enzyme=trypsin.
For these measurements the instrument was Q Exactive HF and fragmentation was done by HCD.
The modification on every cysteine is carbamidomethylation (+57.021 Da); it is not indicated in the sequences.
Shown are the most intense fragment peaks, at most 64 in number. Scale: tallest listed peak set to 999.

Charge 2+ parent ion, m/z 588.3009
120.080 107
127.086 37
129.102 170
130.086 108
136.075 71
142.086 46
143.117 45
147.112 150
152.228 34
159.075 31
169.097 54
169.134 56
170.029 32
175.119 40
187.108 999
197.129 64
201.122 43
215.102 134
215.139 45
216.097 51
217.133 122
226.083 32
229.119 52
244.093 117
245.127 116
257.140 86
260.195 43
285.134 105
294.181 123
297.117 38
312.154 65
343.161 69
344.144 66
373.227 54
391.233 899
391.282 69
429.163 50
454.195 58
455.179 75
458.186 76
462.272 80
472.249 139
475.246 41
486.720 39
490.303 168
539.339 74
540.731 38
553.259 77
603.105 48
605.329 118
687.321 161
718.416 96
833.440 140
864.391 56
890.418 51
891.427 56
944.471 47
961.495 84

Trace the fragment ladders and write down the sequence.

Precursor m/z = 588.3009, charge = 2+, neutral mass = 1174.587 Da.

y ions: C-terminus first, starting mass water plus a proton (19.018):
y1 147.112: +128.094 = K
y2 294.181: +147.069 = F
y3 391.233: +97.052 = P
y4 490.303: +99.070 = V
y5 605.329: +115.026 = D
y6 718.416: +113.087 = L/I
y7 833.440: +115.024 = D
y8 961.495: +128.055 = Q
Going from the last y ion to the whole peptide (MH+): 214.10 = a gap consistent with D + V

b ladder from the N-terminus, baseline proton = 1.007:
b2 215.102: +214.095 = a gap consistent with D + V
b3 343.161: +128.059 = Q
b4 458.186: +115.025 = D

Partial sequence: {214.095}QDLDVPFK. Any L could be I.

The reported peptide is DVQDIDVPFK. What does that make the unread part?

214.095 Da is DV, whose residues add up to 214.095.
Its calculated mass is 1174.587 Da, and the precursor gives 1174.587.

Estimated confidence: 99%
Labelled peaks: 120.080 -> Imm-F; 129.102 -> y1-H2O; 130.086 -> y1-NH3; 147.112 -> y1; 169.134 -> int(VP-CO); 187.108 -> a2; 197.129 -> int(VP); 201.122 -> int(DI-CO); 215.102 -> b2; 216.097 -> int(QD-CO); 217.133 -> int(PF-CO); 229.119 -> int(DI); 244.093 -> int(QD); 245.127 -> int(PF); 294.181 -> y2; 312.154 -> int(DVP); 343.161 -> b3; 344.144 -> int(DID); 391.233 -> y3; 458.186 -> b4; 472.249 -> y8-H2O²⁺; 490.303 -> y4; 553.259 -> b5-H2O; 605.329 -> y5; 718.416 -> y6; 833.440 -> y7; 944.471 -> y8-NH3; 961.495 -> y8